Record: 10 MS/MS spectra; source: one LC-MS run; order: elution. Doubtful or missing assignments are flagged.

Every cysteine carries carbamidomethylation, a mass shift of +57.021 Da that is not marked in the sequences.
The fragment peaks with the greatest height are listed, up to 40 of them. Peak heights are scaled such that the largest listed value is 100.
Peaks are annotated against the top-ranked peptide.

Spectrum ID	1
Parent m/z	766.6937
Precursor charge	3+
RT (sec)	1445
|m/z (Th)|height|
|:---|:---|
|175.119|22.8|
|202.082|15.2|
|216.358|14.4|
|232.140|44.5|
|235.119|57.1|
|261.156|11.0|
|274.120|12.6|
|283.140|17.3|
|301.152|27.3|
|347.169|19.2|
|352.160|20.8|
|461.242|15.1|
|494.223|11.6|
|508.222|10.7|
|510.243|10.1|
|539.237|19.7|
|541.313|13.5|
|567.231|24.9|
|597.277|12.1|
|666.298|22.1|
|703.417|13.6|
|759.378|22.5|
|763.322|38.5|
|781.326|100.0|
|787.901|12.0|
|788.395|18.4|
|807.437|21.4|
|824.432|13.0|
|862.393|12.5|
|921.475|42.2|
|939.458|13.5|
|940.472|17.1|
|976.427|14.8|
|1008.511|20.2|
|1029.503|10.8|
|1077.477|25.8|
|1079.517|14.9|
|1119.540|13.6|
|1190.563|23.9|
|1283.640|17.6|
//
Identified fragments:
541.31 → y5
824.43 → y8
921.48 → y9
461.24 → y9++
1008.51 → y10
1283.64 → y12
759.38 → y14++
567.23 → b5
666.30 → b6
781.33 → b7
508.22 → b9++
1119.54 → y11-NH3
763.32 → b7-H2O
274.12 → a3
539.24 → a5
235.12 → int(PH)
352.16 → int(HVD)
510.24 → int(PHFQ)
597.28 → int(PHFQS)
Top candidate: N[-17.0265]GFQHVDPHFQSPPADASHVK
Assignment confidence: speculative
Lower-ranked matches: NGFQ[-17.0265]HVDPHFQSPPADASHVK [speculative]

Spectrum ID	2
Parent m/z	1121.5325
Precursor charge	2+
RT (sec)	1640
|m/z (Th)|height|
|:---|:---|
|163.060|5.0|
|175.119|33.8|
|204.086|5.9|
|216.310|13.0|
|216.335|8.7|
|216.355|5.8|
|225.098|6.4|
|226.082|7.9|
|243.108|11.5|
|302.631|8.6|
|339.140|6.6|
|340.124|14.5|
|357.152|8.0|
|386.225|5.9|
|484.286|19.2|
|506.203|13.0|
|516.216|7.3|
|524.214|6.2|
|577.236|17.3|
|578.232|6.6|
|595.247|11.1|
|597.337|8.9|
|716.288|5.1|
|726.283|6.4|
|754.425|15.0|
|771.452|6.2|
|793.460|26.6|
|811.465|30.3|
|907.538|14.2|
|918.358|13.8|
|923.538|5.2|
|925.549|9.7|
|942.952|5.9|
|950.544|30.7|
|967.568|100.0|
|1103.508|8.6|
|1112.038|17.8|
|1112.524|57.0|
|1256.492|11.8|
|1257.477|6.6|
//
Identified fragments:
175.12 → y1
771.45 → y6
967.57 → y8
942.95 → y17++
243.11 → b2
357.15 → b3
754.43 → y6-NH3
950.54 → y8-NH3
225.10 → b2-H2O
226.08 → b2-NH3
339.14 → b3-H2O
340.12 → b3-NH3
524.21 → b5-NH3
595.25 → b6-NH3
726.28 → b7-NH3
1256.49 → b12-H2O
1257.48 → b12-NH3
1112.04 → parent-H2O++
1112.52 → parent-NH3++
516.22 → int(PSAME)
597.34 → int(PEITR)
Top candidate: QNNPSAMEAESDPVPEITRR isolated at M+1
Assignment confidence: good
Mods: none
Monoisotopic mass: 2240.0492 Da
Bond coverage: 5 of 19
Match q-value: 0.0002

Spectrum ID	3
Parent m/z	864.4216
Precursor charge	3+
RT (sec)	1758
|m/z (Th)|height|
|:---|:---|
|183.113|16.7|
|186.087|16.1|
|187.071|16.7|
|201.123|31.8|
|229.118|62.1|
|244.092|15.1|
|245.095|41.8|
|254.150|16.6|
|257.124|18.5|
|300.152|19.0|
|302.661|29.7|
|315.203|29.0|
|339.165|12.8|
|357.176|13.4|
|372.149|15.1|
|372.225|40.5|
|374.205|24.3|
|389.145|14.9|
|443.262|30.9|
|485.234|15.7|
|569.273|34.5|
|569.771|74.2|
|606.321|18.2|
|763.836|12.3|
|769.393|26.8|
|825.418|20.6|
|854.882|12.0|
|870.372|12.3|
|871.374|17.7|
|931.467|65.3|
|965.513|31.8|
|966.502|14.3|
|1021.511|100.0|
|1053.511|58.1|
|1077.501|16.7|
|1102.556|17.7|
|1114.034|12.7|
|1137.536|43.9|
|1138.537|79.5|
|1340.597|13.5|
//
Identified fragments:
315.20 → y3
372.23 → y4
443.26 → y5
606.32 → y6
769.39 → y7
965.51 → y9
1102.56 → y10
825.42 → y14++
931.47 → y16++
1053.51 → y18++
229.12 → b2
300.15 → b3
357.18 → b4
485.23 → b5
1138.54 → b20++
1021.51 → y18-CH4SO++
1137.54 → y20-NH3++
339.17 → b4-H2O
201.12 → a2
186.09 → int(GQ)
187.07 → int(DA)
244.09 → int(DAG)
245.10 → int(PM[+15.9949])
257.12 → int(AGQ)
372.15 → int(DAGQ)
Top candidate: LDAGQPM[+15.9949]PDYLRDHPVYYAGPAK isolated at M+1
Assignment confidence: firm
Mods: oxidation on M7
Monoisotopic mass: 2589.2322 Da
Bond coverage: 13 of 22
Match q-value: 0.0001

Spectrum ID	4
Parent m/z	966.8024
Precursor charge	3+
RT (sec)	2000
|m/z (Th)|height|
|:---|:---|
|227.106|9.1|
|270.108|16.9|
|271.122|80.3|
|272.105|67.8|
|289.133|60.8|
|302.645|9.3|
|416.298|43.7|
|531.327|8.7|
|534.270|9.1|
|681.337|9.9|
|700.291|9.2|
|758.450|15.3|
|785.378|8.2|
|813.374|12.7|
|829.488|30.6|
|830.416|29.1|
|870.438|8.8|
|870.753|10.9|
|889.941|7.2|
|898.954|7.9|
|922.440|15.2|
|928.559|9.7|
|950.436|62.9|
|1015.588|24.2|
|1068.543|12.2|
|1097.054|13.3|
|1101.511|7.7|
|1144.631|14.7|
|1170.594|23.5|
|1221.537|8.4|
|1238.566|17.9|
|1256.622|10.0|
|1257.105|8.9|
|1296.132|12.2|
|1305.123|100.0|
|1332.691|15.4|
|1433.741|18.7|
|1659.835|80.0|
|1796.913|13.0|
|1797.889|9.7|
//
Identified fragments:
416.30 → y3
531.33 → y4
758.45 → y6
829.49 → y7
928.56 → y8
1015.59 → y9
1144.63 → y10
1332.69 → y12
1433.74 → y13
1659.84 → y15
830.42 → y15++
1796.91 → y16
898.95 → y16++
1068.54 → y19++
1097.05 → y20++
1170.59 → y21++
1256.62 → y23++
1305.12 → y24++
289.13 → b2
1101.51 → b10
1238.57 → b11
889.94 → y16-H2O++
1296.13 → y24-H2O++
271.12 → b2-H2O
272.11 → b2-NH3
1221.54 → b11-NH3
270.11 → int(PGD)
Top candidate: CKPGDFGPELHPETGMESVANIDKLR isolated at M+1
Assignment confidence: firm
Mods: only the fixed ones
Monoisotopic mass: 2896.3848 Da
Bond coverage: 16 of 25
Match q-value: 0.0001

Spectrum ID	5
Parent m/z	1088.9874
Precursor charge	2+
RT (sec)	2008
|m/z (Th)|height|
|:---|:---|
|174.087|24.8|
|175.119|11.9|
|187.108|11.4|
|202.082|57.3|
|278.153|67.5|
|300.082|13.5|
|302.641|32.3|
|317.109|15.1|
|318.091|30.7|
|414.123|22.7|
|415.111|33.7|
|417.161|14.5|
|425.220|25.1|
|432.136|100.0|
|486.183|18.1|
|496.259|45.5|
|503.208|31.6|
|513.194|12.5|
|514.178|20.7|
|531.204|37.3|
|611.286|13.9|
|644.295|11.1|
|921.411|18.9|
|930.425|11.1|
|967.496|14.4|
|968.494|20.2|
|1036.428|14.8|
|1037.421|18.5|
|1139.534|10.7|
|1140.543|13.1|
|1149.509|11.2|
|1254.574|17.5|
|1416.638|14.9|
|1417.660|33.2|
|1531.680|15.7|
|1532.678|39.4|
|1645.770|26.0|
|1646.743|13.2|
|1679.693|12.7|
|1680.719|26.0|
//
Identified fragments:
278.15 → y2
425.22 → y3
496.26 → y4
611.29 → y5
967.50 → y8
1139.53 → y10
1254.57 → y11
1417.66 → y12
1532.68 → y13
1645.77 → y14
930.43 → y16++
202.08 → b2
317.11 → b3
432.14 → b4
531.20 → b5
644.30 → b6
1037.42 → b9
1680.72 → b15
921.41 → y16-H2O++
300.08 → b3-NH3
414.12 → b4-H2O
415.11 → b4-NH3
513.19 → b5-H2O
514.18 → b5-NH3
174.09 → a2
503.21 → a5
318.09 → int(SDD)
417.16 → int(SDDV)
968.49 → y8 isotope
1140.54 → y10 isotope
Top candidate: NSDDVIDYN[+0.9840]GDRTVDAFMK isolated at M+1
Assignment confidence: good
Mods: deamidation on N9
Monoisotopic mass: 2174.9426 Da
Bond coverage: 13 of 18

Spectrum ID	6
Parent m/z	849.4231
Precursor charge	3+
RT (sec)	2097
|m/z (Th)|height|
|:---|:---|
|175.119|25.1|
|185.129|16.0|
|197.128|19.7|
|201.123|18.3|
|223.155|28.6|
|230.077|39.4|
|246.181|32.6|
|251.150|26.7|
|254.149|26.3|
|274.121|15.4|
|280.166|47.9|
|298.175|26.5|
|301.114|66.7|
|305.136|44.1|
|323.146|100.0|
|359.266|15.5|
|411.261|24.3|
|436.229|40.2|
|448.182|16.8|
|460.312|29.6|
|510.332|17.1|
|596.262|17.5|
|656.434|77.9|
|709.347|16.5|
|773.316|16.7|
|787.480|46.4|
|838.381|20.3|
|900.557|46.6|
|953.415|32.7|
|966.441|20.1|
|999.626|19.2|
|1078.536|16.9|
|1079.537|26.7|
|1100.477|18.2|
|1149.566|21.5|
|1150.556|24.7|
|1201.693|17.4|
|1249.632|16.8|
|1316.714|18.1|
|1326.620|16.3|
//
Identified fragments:
246.18 → y2
359.27 → y3
460.31 → y4
656.43 → y6
787.48 → y7
900.56 → y8
999.63 → y9
1201.69 → y11
1316.71 → y12
323.15 → b3
436.23 → b4
596.26 → b5
709.35 → b6
838.38 → b7
953.42 → b8
773.32 → b13++
305.14 → b3-H2O
197.13 → int(PV)
201.12 → int(VT)
223.16 → int(HI-CO)
251.15 → int(HI)
274.12 → int(IC)
280.17 → int(PVT-H2O)
298.18 → int(PVT)
411.26 → int(PVTL)
510.33 → int(PVTLV)
Top candidate: NAHICLEDM[+15.9949]KDSDVIMPVTLVK isolated at M+2
Assignment confidence: firm
Mods: oxidation on M9
Monoisotopic mass: 2543.2434 Da
Bond coverage: 15 of 21
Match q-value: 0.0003

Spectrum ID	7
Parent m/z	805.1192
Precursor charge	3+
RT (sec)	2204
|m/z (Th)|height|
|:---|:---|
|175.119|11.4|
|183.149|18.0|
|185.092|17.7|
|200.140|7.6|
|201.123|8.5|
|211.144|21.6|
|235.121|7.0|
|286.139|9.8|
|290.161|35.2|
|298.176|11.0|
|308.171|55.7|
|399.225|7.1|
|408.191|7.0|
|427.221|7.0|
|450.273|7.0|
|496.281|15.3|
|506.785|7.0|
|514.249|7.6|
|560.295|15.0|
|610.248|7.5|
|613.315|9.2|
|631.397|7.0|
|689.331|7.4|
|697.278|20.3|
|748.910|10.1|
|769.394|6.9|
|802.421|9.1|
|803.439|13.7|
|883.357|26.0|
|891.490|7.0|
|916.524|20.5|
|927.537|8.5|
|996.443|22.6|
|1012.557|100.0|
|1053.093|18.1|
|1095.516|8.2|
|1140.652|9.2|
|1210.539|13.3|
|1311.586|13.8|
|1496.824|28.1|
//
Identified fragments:
175.12 → y1
560.30 → y4
689.33 → y5
802.42 → y6
1012.56 → y8
506.79 → y8++
1140.65 → y9
1496.82 → y13
748.91 → y13++
891.49 → y16++
1053.09 → y19++
308.17 → b3
631.40 → b6
803.44 → b8
916.52 → b9
290.16 → b3-H2O
183.15 → int(PL-CO)
185.09 → int(PS)
200.14 → int(AK)
211.14 → int(PL)
235.12 → int(HP)
286.14 → int(IGD)
298.18 → int(LPS)
399.23 → int(LIGD)
Top candidate: AVHPLIGDLPSTAKPLLEHTFR isolated at M+1
Assignment confidence: good
Mods: none
Monoisotopic mass: 2411.3325 Da
Bond coverage: 10 of 21
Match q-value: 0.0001

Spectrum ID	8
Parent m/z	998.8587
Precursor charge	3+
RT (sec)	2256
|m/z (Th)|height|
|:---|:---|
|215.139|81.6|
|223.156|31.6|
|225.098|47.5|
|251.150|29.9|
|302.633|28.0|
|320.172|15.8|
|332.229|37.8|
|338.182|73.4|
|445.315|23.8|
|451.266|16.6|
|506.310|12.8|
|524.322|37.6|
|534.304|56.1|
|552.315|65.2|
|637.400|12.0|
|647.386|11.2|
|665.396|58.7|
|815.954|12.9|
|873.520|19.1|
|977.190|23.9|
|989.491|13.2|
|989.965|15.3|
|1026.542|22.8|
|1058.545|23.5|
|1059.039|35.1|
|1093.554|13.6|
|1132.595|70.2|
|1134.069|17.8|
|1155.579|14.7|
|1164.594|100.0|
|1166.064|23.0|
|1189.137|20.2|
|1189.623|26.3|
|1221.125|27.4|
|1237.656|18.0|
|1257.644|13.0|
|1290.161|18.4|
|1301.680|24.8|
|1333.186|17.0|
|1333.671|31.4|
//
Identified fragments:
332.23 → y3
445.32 → y4
873.52 → y9
1237.66 → y13
1058.55 → y20++
1164.59 → y22++
1221.13 → y23++
1333.19 → y25++
215.14 → b2
552.32 → b5
665.40 → b6
1026.54 → y20-CH4SO++
1132.60 → y22-CH4SO++
1155.58 → y22-H2O++
1189.14 → y23-CH4SO++
534.30 → b5-H2O
647.39 → b6-H2O
1166.06 → b22-NH3++
524.32 → a5
637.40 → a6
223.16 → int(HI-CO)
225.10 → int(SH)
251.15 → int(HI)
320.17 → int(ISH-H2O)
338.18 → int(ISH)
451.27 → int(IISH)
1059.04 → y20++ isotope
Top candidate: TIISHIPDDRLIM[+15.9949]SFGSGYGGNSLLGKK isolated at M+2
Assignment confidence: good
Mods: oxidation on M13
Monoisotopic mass: 2991.5488 Da
Bond coverage: 9 of 27
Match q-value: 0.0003

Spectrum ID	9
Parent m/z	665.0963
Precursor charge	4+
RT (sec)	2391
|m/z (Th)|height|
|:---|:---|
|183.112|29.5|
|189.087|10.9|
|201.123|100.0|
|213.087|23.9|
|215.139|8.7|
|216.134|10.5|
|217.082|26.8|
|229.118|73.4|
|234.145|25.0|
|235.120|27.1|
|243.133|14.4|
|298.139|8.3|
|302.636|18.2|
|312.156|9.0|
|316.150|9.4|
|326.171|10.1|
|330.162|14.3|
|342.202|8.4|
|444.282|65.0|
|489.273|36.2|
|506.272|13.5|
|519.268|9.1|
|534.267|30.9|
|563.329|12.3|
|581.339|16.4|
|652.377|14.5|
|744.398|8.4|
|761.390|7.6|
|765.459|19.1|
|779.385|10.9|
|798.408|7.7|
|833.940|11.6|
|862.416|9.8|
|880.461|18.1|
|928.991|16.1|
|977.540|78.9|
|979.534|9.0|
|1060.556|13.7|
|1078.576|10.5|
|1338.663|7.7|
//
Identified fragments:
234.15 → y2
444.28 → y4
581.34 → y5
652.38 → y6
765.46 → y7
977.54 → y9
489.27 → y9++
880.46 → y16++
928.99 → y17++
229.12 → b2
342.20 → b3
216.13 → y2-H2O
563.33 → y5-H2O
201.12 → a2
189.09 → int(SE-CO)
213.09 → int(PD)
215.14 → int(EL-CO)
217.08 → int(SE)
235.12 → int(PH)
243.13 → int(EL)
298.14 → int(DLS-H2O)
316.15 → int(DLS)
326.17 → int(PDL)
519.27 → int(PHLNG)
534.27 → int(PDLAH)
Top candidate: IDLSELEPHLNGPYTPDLAHPISK isolated at M+1
Assignment confidence: good
Mods: none
Monoisotopic mass: 2655.3544 Da
Bond coverage: 10 of 23
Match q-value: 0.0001

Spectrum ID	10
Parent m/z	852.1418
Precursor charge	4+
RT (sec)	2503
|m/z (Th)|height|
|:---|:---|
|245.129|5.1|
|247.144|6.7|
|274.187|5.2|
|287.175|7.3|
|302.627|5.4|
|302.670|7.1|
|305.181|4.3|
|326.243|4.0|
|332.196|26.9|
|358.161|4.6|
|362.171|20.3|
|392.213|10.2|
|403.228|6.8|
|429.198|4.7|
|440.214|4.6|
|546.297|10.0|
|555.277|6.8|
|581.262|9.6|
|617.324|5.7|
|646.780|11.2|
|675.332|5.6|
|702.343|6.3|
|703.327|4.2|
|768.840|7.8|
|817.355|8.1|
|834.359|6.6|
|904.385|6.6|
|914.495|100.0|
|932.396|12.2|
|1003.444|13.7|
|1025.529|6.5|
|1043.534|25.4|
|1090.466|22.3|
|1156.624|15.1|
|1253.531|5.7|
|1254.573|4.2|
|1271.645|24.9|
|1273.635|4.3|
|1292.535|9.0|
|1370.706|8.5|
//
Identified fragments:
305.18 → y3
392.21 → y4
555.28 → y5
702.34 → y6
932.40 → y8
1090.47 → y10
1253.53 → y11
326.24 → b3
440.21 → int(PGGID)
Top candidate: LVIPGGIDSHTHMQMPFMGTYSADDFYSGTK isolated at M+2
Assignment confidence: good
Mods: none
Monoisotopic mass: 3402.5359 Da
Bond coverage: 8 of 30
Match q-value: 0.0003

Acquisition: The specimen is from Echinococcus multilocularis. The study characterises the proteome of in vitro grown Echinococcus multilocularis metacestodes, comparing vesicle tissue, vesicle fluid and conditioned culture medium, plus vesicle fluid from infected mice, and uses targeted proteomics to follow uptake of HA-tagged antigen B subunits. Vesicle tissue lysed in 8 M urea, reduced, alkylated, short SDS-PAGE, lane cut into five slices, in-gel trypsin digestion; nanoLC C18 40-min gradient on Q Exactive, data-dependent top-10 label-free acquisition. Recorded for this sample: material: metacestode vesicle tissue; method: nanoLC C18, Q Exactive, data-dependent label-free. Digestion of the proteins employed trypsin. Note that fragmentation was by HCD.